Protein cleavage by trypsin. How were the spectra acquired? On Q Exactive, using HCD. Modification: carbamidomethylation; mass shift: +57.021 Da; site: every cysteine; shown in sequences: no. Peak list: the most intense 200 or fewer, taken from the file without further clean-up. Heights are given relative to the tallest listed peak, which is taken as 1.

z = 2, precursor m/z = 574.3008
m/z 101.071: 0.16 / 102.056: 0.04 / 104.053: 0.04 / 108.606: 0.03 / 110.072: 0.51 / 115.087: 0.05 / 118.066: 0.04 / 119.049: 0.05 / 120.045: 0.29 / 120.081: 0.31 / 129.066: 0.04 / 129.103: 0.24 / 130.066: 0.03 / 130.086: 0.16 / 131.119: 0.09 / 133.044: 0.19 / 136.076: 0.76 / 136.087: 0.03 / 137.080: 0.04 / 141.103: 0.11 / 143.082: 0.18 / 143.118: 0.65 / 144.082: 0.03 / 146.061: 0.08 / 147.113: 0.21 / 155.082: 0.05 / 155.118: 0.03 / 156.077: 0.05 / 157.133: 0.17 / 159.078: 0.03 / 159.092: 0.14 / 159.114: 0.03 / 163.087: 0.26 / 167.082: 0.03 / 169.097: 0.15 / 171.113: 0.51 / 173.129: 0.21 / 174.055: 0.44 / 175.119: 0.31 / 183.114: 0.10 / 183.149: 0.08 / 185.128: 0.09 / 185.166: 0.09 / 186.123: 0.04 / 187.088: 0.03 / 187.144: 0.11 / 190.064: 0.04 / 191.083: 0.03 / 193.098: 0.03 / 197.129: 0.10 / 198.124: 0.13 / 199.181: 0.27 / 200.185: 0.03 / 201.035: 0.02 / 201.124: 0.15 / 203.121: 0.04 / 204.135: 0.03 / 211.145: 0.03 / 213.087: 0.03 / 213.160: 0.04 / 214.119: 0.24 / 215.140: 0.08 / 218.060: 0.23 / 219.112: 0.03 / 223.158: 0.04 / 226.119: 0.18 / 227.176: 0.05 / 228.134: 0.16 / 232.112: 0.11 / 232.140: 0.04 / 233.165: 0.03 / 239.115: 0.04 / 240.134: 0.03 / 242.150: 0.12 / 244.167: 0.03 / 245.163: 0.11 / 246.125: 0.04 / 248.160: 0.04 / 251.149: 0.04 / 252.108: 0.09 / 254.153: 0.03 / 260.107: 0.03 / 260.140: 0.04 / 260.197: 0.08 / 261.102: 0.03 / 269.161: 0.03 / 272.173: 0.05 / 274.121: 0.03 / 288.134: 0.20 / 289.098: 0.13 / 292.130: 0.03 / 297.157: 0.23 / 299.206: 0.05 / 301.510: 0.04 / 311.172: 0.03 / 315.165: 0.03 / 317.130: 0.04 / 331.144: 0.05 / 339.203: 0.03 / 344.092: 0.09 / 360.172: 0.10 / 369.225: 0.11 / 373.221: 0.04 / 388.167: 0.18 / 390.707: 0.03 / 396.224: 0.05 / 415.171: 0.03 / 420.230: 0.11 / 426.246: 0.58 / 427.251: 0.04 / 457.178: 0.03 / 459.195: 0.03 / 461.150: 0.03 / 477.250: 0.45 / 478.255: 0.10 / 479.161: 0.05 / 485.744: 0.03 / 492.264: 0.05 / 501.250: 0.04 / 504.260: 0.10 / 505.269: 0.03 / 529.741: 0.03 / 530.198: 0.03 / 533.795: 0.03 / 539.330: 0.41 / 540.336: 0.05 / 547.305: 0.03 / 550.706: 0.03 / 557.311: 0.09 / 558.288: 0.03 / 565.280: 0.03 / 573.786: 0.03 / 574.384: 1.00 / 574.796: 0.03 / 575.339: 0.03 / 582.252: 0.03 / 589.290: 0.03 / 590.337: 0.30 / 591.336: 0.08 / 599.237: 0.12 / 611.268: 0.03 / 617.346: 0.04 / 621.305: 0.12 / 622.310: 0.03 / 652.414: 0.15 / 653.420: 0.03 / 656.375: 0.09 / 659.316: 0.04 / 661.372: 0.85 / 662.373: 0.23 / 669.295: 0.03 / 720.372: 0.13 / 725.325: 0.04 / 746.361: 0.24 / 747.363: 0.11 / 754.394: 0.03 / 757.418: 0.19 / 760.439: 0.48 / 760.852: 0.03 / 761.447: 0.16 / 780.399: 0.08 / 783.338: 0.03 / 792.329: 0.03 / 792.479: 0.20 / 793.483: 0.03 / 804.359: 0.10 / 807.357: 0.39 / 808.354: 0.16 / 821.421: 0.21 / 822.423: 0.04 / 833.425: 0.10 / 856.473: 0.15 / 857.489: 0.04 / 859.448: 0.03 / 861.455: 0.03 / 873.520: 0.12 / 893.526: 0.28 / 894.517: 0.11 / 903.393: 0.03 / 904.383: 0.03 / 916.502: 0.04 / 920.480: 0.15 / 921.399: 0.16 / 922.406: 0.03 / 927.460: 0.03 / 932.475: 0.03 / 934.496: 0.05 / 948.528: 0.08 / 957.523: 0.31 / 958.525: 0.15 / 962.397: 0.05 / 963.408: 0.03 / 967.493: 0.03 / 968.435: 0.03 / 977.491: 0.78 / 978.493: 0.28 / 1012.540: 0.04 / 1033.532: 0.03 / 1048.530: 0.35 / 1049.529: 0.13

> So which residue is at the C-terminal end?
That is lysine (K).

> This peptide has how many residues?
Length: 11 residues.

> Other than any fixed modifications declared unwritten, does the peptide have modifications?
No.

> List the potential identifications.
VAGCVALGCLK
Probability correct: 99%

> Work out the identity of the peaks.
y1-H2O (129.103), y1-NH3 (130.086), Imm-C(cam) (133.044), a2 (143.118), y1 (147.113), b2 (171.113), b3 (228.134), ALG internal (242.150), y2 (260.197), AGC internal (289.098), GCV internal (317.130), CVA internal (331.144), a4 (360.172), b4 (388.167), y3 (420.230), y4 (477.250), y4 M+1 (478.255), y5 (590.337), y5 M+1 (591.336), y6 (661.372), y6 M+1 (662.373), y7 (760.439), y7 M+1 (761.447), y8 (920.480), y9 (977.491), y9 M+1 (978.493), y10 (1048.530), y10 M+1 (1049.529)

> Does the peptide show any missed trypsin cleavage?
None.

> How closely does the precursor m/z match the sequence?
The error is -1.6 ppm, given a calculated m/z of 574.3017.

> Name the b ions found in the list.
b2, b3 and b4.

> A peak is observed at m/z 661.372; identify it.
The peak at m/z 661.372 comes from y6, that is, the last 6 residues (ALGCLK), charge 1+.